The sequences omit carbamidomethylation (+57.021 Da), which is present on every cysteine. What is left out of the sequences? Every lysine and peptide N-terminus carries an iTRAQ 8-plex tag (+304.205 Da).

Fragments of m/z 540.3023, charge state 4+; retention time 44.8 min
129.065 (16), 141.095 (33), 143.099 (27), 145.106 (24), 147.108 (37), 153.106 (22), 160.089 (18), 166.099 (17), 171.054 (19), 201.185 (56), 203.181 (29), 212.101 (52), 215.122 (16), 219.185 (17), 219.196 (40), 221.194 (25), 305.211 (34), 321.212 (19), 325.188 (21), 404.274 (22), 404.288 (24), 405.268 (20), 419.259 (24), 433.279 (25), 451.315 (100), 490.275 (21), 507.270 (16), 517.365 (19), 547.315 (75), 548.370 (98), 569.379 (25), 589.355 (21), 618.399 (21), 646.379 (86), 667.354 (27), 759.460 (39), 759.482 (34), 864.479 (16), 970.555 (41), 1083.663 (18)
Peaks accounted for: y1 +K at 451.315, b1 +N at 419.259, b3 +AV at 589.355, b5 +FQ at 864.479, tag ion at 305.211
Candidate peptides:
1. NAVFQLEEALSSNK (good, 90%)
Modifications: only the fixed ones
Molecular formula: C81[13C]14H156N24[15N]2O30
Mass error: -4.2 ppm
Matched intensity: 15%
Protein: Ubiquitin-like modifier-activating enzyme 6 (Uba6, Q8C7R4)
Residues: 823-836
Neutral mass: 2157.180 Da

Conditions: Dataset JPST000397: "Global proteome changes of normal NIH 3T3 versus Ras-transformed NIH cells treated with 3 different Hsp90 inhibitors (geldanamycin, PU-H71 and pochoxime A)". Biological source: Mus musculus. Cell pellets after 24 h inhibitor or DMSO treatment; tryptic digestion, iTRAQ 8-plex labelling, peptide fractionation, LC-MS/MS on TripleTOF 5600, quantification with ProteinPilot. Experimental condition: material: cultured fibroblast cells; time: 24 h treatment; medium: DMEM with 10% fetal bovine serum; mixed in run: normal NIH-3T3 and Ras-transformed NIH-3T3 cells treated with vehicle (DMSO), geldanamycin, PU-H71 or pochoxime A. The enzyme used for digestion was trypsin. Measurements were performed with TripleTOF 5600 as the instrument.